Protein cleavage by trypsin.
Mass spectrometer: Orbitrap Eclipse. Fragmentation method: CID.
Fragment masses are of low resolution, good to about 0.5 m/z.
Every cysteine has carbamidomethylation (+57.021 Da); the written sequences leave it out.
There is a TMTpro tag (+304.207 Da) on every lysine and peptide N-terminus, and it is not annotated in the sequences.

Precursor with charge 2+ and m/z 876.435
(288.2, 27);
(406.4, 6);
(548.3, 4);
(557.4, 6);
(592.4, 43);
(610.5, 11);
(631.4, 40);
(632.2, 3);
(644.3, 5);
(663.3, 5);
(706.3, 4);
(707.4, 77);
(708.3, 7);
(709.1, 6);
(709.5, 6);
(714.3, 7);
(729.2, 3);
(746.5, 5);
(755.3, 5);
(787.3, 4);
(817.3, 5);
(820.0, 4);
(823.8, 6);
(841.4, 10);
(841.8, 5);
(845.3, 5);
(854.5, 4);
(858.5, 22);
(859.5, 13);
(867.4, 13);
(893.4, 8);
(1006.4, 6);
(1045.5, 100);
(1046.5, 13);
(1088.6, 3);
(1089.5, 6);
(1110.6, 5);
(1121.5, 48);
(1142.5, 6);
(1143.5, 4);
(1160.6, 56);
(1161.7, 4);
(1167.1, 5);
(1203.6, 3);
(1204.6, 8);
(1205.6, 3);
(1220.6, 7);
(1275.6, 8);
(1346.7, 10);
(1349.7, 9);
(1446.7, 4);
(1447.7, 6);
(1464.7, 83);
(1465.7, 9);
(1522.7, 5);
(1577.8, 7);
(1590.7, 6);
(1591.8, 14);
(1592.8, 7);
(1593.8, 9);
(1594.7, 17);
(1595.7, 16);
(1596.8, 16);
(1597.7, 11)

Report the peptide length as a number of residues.
Residues: 13.

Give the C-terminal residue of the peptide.
R (arginine).

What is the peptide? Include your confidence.
1. TADDGEIDVEDLR (99%)

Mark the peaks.
y2	288.2
y5	631.4
y7	859.5
y9	1045.5
y10	1160.6
y11	1275.6
y12	1346.7
b1	406.4
b3	592.4
b4	707.4
b6	893.4
b7	1006.4
b8	1121.5
b9	1220.6
b10	1349.7
b11	1464.7
b12	1577.8
y7-18	841.4
y10-18	1142.5
b9-17	1203.6
b11-18	1446.7
b11-17	1447.7
prec-18^2	867.4
y5 isotope	632.2
b4 isotope	708.3
y9 isotope	1046.5
y10 isotope	1161.7
b11 isotope	1465.7